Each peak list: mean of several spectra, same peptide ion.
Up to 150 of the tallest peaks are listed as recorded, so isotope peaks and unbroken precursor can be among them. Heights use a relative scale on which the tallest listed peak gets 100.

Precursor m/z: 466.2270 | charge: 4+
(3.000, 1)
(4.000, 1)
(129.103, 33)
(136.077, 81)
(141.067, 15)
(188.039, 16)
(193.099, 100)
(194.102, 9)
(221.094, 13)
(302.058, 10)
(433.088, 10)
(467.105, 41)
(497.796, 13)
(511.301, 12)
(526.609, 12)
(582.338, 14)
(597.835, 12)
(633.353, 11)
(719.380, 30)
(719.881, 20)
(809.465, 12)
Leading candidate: GYGM[Oxidation]GDAAEGKNIAHQVK
Conf.: probable, 90%
Modifications: oxidation on M4; Share of listed intensity explained: 78%; Order not fixed by the main ion series: G1-Y2, G3-M4, G5-D6, A8-E9, G10-K11, N12-I13, H15-K18
Fragment ions: 129.103 (y_1-H2O) | 136.077 (imm Y) | 193.099 (a_2) | 194.102 (a_2 13C) | 221.094 (b_2) | 497.796 (y_9^2) | 511.301 (y_4) | 582.338 (y_5) | 597.835 (y_11^2) | 633.353 (y_12^2) | 719.380 (y_14^2) | 719.881 (y_14^2 13C) | 809.465 (y_7)

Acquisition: The origin of the sample is Escherichia coli. Fragmentation used: HCD.